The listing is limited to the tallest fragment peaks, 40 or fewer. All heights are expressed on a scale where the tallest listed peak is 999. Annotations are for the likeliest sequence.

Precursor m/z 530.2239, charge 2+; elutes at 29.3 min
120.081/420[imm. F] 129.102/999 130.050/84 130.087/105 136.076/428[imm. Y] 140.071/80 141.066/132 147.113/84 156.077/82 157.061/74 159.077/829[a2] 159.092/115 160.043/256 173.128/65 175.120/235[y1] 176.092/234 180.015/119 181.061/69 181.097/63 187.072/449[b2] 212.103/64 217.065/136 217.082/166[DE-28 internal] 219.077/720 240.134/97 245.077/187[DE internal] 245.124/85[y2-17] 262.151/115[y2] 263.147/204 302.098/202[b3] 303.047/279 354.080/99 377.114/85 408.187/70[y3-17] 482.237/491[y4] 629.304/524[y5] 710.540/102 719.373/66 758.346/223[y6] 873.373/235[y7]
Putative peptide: DADEFGYSR, probability 99%
Theoretical neutral mass: 1058.4305 Da
Precursor error: +2.6 ppm
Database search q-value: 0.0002
From protein: Staphylococcal nuclease domain-containing protein 1 (SND1, Q7KZF4)
Observed mass: 1058.433 Da
Order taken from the database: D1-A2, G6-Y7

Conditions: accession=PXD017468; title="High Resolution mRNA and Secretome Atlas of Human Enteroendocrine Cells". The sample was taken from Homo sapiens. Human gut organoids were induced to form enteroendocrine cells by transient NEUROG3 expression to map the hormones and peptides these cells secrete. Conditioned media from forskolin-stimulated organoids were split by a 10 kDa filter, and the endogenous peptide filtrate was analysed by LC-MS. Ileal enteroendocrine organoid secretomes are compared with control organoids in triplicate. Conditions of this sample: material: organoid conditioned medium; treatment: forskolin; dose: 10 µM; time: 24 h secretion after 5 days differentiation; extract: 10 kDa filtrate, endogenous peptides. The protein sample was treated with trypsin for digestion. Spectra were acquired by HCD fragmentation; the instrument was Q Exactive HF.